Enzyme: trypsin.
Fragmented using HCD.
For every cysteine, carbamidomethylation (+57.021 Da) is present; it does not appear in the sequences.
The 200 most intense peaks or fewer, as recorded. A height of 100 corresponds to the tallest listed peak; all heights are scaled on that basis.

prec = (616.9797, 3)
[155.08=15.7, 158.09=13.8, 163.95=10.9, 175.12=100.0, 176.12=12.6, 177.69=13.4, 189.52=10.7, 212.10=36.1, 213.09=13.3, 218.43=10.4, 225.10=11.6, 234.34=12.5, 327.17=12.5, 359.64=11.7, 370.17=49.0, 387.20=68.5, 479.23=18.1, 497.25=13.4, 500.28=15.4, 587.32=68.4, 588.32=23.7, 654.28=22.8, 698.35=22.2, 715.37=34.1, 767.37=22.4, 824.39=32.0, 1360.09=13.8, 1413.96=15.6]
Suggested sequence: ATQSHELGPNVQSLPDR
Chance of being right: 0.99
Modifications: none; Formula: C77H125N25O28; Explained intensity: 80%; Cleavages seen: 8 of 16; Neutral mass: 1847.917 Da
Peak annotations: 155.08 [b2-H2O], 158.09 [y1-NH3], 175.12 [y1], 176.12 [y1 13C], 212.10 [internal PN], 213.09 [internal PD], 225.10 [internal SH], 370.17 [b4-H2O], 387.20 [y3], 500.28 [y4], 587.32 [y5], 588.32 [y5 13C], 654.28 [b6], 698.35 [y6-NH3], 715.37 [y6], 767.37 [b7], 824.39 [b8]